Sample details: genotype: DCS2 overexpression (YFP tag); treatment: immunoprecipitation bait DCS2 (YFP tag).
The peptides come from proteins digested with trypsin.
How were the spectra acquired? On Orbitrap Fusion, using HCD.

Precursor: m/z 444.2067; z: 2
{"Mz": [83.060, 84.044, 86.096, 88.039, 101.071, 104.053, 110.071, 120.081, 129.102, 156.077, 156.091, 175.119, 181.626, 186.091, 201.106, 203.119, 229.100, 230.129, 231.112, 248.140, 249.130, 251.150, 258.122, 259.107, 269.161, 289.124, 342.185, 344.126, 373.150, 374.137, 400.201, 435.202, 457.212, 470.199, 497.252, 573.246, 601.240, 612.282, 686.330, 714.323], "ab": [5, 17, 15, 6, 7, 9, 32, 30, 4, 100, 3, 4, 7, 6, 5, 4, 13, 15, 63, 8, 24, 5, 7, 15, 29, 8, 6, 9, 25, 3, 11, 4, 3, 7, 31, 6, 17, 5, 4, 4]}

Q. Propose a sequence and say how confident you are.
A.
#1 QFDPMLH (secure, 99%)

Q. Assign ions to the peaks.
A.
y1+	156.077
H immonium	110.071
y4+	497.252
F immonium	120.081
y2+	269.161
b3-H2O+	373.150
y4++	249.130
Q-NH3 immonium	84.044
b5-H2O+	601.240
L/I immonium	86.096
b2-NH3+	259.107
internal PM	229.100
y3+	400.201
internal DPM	344.126
M immonium	104.053
a2+	248.140
b4-H2O+	470.199
b2-H2O+	258.122
a1+	101.071
internal PML	342.185
D immonium	88.039
y5+	612.282
y2-H2O+	251.150
internal PM-CO	201.106
parent-H2O++	435.202
b6-H2O+	714.323
b3-NH3+	374.137
internal DPML	457.212

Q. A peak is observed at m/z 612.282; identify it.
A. m/z: 612.282 | Ion: y5+ | Description: the last 5 residues (DPMLH), charge 1+

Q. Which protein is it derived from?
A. GrpE protein homolog (EMB1241, Q9XQC7), residues 252 to 258 (other genes whose proteins hold it: 1).